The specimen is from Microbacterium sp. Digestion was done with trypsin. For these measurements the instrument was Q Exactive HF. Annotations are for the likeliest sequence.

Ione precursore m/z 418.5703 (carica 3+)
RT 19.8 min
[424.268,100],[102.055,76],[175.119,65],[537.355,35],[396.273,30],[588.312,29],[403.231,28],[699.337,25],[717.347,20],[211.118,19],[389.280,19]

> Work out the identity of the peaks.
175.119 y1
403.231 y3
588.312 y5
424.268 b4
537.355 b5
699.337 y6-H2O
211.118 b2-NH3
396.273 a4
102.055 imm. E

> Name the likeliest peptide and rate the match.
{"ARPVIEGQLDR": 0.99}

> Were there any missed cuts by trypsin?
There are none.